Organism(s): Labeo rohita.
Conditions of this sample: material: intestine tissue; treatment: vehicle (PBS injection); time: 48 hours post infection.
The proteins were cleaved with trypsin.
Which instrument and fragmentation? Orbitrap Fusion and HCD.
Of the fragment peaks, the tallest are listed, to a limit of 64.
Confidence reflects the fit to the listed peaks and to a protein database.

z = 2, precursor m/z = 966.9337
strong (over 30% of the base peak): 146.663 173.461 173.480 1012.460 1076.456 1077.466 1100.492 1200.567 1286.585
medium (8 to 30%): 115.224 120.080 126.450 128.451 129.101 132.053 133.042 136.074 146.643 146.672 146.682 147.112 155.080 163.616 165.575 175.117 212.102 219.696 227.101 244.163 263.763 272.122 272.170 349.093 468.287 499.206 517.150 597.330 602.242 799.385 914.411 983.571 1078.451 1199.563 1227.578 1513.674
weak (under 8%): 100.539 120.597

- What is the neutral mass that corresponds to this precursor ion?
  Using (m/z − 1.00728) × 2, the mass is 1931.853 Da.

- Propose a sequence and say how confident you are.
  1. AGMC(cam)NLSVWDSDEPVPR - 0.99

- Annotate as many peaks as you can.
  133.042 = imm. C(cam), 175.117 = y1, 272.170 = y2, 468.287 = y4, 517.150 = b5-NH3, 597.330 = y5, 799.385 = y7, 914.411 = y8, 1100.492 = y9, 1199.563 = y10, 1200.567 = y10 iso1, 1286.585 = y11

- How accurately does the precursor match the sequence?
  The m/z should be 966.9326 in theory, so the error is +1.2 ppm.

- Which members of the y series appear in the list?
  y1, y2, y4, y5, y7, y8, y9, y10 and y11.

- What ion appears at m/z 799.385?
  m/z 799.385 is due to y7, that is, the last 7 residues (SDEPVPR), charge 1+.